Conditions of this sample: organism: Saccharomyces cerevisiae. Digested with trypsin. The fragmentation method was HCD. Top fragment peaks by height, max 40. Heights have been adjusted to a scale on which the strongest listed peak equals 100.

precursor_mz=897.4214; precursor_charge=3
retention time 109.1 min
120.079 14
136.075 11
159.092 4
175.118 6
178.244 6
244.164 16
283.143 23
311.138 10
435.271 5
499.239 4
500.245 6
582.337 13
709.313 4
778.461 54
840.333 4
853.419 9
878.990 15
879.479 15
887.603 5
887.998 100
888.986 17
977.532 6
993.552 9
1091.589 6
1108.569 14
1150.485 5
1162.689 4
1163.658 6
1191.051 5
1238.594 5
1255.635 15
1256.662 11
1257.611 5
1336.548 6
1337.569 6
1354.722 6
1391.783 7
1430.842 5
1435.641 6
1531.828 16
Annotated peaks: 120.079 imm(F), 136.075 imm(Y), 159.092 imm(W), 175.118 y1, 283.143 a2, 311.138 b2, 435.271 y3, 582.337 y4, 709.313 b11-H2O^2, 778.461 y6, 840.333 b13-H2O^2, 993.552 y8, 1108.569 y9, 1255.635 y10, 1336.548 b10, 1354.722 y11
Putative IDs:
#1 FYTEWGNHDWVFN[Deamidated]NTPVFFLR (prob. 85%)
Molecular formula: C131H168N30O33
Monoisotopic mass: 2689.2390 Da
Bond coverage: 9 of 20
Order taken from the database: F1-Y2, T3-W10, N14-T15, P16-V17, F19-L20